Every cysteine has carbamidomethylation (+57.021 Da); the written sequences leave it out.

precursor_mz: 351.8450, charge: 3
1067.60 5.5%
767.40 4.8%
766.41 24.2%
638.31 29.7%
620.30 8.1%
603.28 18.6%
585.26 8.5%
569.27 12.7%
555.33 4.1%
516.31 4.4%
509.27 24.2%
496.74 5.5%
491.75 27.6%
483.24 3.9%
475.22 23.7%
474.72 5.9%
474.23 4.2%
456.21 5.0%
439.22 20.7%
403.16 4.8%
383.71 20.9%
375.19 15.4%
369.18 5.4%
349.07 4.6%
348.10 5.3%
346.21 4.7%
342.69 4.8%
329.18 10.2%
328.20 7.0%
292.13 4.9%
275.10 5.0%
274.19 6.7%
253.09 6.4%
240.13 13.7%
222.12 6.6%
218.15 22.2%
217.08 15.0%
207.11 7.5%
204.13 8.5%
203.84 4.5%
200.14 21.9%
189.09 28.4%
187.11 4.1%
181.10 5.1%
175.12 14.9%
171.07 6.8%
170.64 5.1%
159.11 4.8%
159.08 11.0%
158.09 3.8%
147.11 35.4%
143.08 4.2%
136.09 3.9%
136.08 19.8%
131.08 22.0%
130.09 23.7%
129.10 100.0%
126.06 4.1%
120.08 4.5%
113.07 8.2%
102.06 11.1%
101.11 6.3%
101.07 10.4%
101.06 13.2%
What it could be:
1. ASEKEYQAK (high)
Monoisotopic mass: 1052.5138 Da
Error: -0.6 ppm
Share of listed intensity explained: 66%
Cleavages seen: 8 of 8
Peptide ends: one end was not made by the enzyme
Residues the ladder does not order: none
What each peak is: 129.10 [y1-H2O]; 147.11 [y1]; 638.31 [y5]; 189.09 [SE-CO internal]; 491.75 [y8++]; 509.27 [y4]; 766.41 [y6]; 130.09 [y1-NH3]; 218.15 [y2]; 131.08 [a2]; 200.14 [y2-H2O]; 383.71 [y6++]; 439.22 [y7-H2O++]; 136.08 [Imm-Y]; 375.19 [y6-NH3++]; 217.08 [SE internal]; 102.06 [Imm-E]; 159.08 [b2]; 101.07 [Imm-Q]; 329.18 [y3-NH3]; 620.30 [y5-H2O]; 328.20 [y3-H2O]; 101.11 [Imm-K]; 292.13 [YQ internal]; 346.21 [y3]

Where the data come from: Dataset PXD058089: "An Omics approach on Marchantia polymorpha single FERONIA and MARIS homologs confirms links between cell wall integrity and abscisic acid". Sample organism: Marchantia polymorpha. The sample: run type: fraction series; material: thallus with rhizoids; pooled conditions: Tak-1, Tak-2, Mpfer-1, Mpmri-1; extract: strong cation exchange fractionation; fraction: SCX fraction 7. The sample was digested using trypsin. The measurements used Q Exactive Plus as the mass spectrometer and HCD for fragmentation.